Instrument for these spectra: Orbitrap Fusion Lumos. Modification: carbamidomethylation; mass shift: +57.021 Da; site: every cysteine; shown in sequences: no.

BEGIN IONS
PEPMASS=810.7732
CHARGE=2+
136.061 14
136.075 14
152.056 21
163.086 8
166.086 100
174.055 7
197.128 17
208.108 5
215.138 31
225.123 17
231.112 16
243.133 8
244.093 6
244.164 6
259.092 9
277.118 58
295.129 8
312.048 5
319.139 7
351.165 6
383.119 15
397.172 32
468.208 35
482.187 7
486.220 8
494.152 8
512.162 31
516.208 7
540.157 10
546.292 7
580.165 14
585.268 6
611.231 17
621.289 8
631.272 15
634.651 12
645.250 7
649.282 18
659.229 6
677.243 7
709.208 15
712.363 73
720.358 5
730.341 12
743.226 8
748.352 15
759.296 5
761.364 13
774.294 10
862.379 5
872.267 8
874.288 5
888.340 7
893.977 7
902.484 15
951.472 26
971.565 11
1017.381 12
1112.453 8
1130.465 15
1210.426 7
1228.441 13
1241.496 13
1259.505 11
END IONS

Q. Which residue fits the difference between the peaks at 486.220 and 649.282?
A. Delta = 163.062; match: tyrosine (Y) (residue mass 163.063).

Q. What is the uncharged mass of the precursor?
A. From (m/z − 1.00728) × 2 we get 1619.532 Da.

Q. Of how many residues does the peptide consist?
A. It has 13 residues.

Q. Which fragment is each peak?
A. 166.086 = y1; 295.129 = y2; 243.133 = b2; 486.220 = b5; 649.282 = b6; 748.352 = b7; 277.118 = y2-H2O; 874.288 = y7-H3PO4; 225.123 = b2-H2O; 397.172 = b4-H2O; 468.208 = b5-H2O; 631.272 = b6-H2O; 730.341 = b7-H2O; 1228.441 = b11-H3PO4; 215.138 = a2; 621.289 = a6; 720.358 = a7; 244.093 = internal GDA; 259.092 = internal EE; 136.075 = Y immonium

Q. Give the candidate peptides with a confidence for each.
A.
1) ELGDAYVS[Phospho]S[Phospho]DEEF (very high, 99%)

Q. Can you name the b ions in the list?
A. b2, b5, b6 and b7.

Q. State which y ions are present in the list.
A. y1 and y2.